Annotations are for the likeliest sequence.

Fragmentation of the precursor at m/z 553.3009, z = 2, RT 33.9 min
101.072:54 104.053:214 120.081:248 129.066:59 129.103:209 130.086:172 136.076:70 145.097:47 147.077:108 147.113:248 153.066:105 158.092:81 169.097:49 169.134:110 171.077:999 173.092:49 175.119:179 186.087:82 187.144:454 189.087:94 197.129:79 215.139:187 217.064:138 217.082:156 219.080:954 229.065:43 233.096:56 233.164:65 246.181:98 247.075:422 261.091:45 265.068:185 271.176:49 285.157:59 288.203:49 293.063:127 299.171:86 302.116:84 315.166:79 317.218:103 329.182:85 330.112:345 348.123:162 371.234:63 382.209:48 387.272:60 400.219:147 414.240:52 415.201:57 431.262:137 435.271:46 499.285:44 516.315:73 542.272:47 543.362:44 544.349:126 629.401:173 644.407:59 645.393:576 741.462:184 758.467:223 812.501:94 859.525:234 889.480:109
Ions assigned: 147.113 [y1] | 246.181 [y2] | 317.218 [y3] | 431.262 [y4] | 544.349 [y5] | 645.393 [y6] | 859.525 [y8] | 247.075 [b2] | 348.123 [b3] | 129.103 [y1-H2O] | 130.086 [y1-NH3] | 414.240 [y4-NH3] | 229.065 [b2-H2O] | 330.112 [b3-H2O] | 219.080 [a2] | 158.092 [internal NA-CO] | 186.087 [internal NA] | 187.144 [internal TI-CO] | 197.129 [internal TI-H2O] | 215.139 [internal TI] | 233.096 [internal MT] | 285.157 [internal NAV] | 299.171 [internal LNA] | 329.182 [internal TLN] | 400.219 [internal TLNA] | 104.053 [immonium M]
Proposed sequence: DMTITLNAVK (secure)
Chemical formula: C47H84N12O16S; Calculated monoisotopic mass: 1104.5849 Da; Mass error: +2.1 ppm; Explained intensity: 55%; Bonds covered: 8 of 9; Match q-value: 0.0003; Taxon: Salmo salar; Neutral mass: 1104.587 Da; Stretches of unproven order: D1-M2

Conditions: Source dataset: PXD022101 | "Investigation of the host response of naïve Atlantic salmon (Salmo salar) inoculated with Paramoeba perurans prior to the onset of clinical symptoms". Sample from Salmo salar. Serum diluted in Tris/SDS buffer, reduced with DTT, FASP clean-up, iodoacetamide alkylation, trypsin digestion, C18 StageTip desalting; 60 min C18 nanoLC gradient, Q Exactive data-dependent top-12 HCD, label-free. Recorded for this sample: material: blood serum. Cleaved with trypsin. The mass spectrometer used was Q Exactive, with HCD as the fragmentation method.